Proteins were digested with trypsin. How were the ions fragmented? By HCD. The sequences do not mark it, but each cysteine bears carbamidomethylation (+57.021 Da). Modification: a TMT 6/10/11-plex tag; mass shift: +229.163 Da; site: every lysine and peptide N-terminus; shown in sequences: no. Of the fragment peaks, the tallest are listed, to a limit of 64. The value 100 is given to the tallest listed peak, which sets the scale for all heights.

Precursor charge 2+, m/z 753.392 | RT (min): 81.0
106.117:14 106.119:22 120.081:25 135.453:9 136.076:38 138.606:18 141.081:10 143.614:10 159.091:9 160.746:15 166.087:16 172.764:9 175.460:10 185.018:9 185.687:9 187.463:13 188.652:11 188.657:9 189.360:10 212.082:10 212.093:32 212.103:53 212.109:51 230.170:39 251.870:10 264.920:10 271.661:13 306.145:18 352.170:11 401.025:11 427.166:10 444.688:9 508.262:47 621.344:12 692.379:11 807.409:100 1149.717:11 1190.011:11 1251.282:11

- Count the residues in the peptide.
  Peptide length = 11 residues.

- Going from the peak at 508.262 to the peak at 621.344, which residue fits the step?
  gap=113.082; residue=leucine or isoleucine (L/I); residue mass=113.084

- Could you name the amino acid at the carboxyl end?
  It is phenylalanine (F).

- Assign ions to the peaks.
  y1 +F (166.09), b2 +YD (508.26), b3 +I (621.34), b4 +A (692.38), b5 +D (807.41), y3-H2O (306.15), immonium F (120.08), immonium Y (136.08), tag ion (230.17)

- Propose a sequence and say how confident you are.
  {"YDIADIVYGTF": 0.99}

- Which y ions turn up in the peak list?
  y1.

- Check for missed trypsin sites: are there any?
  Missed sites: 0.

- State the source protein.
  CDC45L (Cdc45, O96989), residues 364 to 374.

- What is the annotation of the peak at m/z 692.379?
  At m/z 692.379 the ion is b4, which denotes the first 4 residues (YDIA), charge 1+.